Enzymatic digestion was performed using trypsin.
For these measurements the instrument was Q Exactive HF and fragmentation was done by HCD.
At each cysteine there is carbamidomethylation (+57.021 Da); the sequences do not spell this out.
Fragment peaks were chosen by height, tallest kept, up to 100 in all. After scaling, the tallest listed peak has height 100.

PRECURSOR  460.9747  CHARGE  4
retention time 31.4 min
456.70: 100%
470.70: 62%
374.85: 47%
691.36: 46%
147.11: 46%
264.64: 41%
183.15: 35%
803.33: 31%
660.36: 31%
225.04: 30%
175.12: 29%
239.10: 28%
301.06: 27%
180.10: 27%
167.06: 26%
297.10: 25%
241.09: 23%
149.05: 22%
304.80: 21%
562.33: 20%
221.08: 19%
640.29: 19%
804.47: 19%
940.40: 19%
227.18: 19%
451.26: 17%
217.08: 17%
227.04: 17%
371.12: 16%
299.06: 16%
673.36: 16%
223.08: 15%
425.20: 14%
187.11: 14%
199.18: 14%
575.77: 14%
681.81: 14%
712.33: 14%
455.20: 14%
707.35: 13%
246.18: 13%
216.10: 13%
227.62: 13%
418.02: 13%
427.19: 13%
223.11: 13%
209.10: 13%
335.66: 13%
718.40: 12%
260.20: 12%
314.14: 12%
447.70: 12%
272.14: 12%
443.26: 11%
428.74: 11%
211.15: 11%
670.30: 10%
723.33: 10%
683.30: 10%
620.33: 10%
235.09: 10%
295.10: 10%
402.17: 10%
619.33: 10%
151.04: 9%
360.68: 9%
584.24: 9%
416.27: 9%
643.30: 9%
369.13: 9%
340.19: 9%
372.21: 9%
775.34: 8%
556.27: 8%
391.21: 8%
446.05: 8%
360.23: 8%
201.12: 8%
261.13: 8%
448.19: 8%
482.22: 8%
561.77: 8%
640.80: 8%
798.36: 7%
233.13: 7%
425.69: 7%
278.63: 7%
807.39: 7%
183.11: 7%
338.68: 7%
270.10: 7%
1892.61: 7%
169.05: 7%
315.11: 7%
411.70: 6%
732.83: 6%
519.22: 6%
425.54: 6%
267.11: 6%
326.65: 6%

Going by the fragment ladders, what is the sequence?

Precursor: m/z 460.9747; charge: 4+; neutral mass: 1839.870 Da.

From the C-terminus, the y series, with water plus one proton (19.018) as its origin:
y1 147.11: +128.09 = K
y2 246.18: +99.07 = V
y3 360.23: +114.05 = N
y5 562.33: +202.10 = tentatively T + T
y6 691.36: +129.03 = E
From the final y ion to the full peptide (MH+): 1149.52 = an unassigned stretch

The b series is read from the N-terminus and starts from a proton (1.007):
b2 272.14: +271.13 = a mass that would fit D + R
b4 556.27: +284.13 = a mass that would fit F + H
b5 643.30: +87.03 = S
b6 803.33: +160.03 = C(+57.02)
b7 940.40: +137.07 = H

Between the cleavages of b 940.40 and y 691.36, by the precursor mass: 210.12 = a mass that would fit L/I + P

Result: {271.13}{284.13}SCH{210.12}E{202.10}NVK, incomplete where a mass is shown.

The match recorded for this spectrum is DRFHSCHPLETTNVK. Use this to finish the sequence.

DR accounts for the 271.13 gap (calc. 271.128).
FH accounts for the 284.13 gap (calc. 284.127).
PL accounts for the 210.12 gap (calc. 210.137).
TT accounts for the 202.10 gap (calc. 202.095).
Its calculated mass is 1839.869 Da, and the precursor gives 1839.870.

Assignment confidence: 99%
Peaks accounted for: 147.11 -> y1, 246.18 -> y2, 272.14 -> b2, 278.63 -> b4^2, 314.14 -> b7^3, 340.19 -> internal PLE, 360.23 -> y3, 391.21 -> a3, 402.17 -> b6^2, 427.19 -> b10^3, 443.26 -> y4-H2O, 451.26 -> y8^2, 470.70 -> b7^2, 519.22 -> b8^2, 556.27 -> b4, 562.33 -> y5, 575.77 -> b9^2, 640.29 -> b10^2, 643.30 -> b5, 673.36 -> y6-H2O, 681.81 -> b11-H2O^2, 691.36 -> y6, 732.83 -> b12-NH3^2, 775.34 -> a6, 798.36 -> b13^2, 803.33 -> b6, 940.40 -> b7